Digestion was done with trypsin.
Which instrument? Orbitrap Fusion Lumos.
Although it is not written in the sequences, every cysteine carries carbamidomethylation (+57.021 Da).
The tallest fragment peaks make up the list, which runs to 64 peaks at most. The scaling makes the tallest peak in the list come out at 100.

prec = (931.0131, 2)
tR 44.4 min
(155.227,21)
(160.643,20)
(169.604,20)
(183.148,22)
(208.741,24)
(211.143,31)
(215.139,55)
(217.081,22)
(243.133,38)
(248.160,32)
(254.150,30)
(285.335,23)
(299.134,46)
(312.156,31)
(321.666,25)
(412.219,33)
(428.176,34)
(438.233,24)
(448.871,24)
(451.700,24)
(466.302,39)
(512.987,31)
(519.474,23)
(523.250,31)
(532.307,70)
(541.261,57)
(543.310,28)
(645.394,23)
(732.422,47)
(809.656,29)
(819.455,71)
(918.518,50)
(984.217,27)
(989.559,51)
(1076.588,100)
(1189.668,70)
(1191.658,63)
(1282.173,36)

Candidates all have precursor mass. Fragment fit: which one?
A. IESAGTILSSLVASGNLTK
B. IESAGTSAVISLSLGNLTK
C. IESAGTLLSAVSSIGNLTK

IESAGTLLSAVSSIGNLTK, choice C. b and y ion matches: 6 for A, 5 for B and 10 for C.

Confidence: 0.99
Peak labels:
- 1076.59: y11
- 819.46: y8
- 532.31: y5
- 1189.67: y12
- 541.26: b6-H2O
- 215.14: a2
- 989.56: y10
- 918.52: y9
- 732.42: y7
- 243.13: b2
- 248.16: y2
- 312.16: b3-H2O
- 645.39: y6
- 217.08: int. ES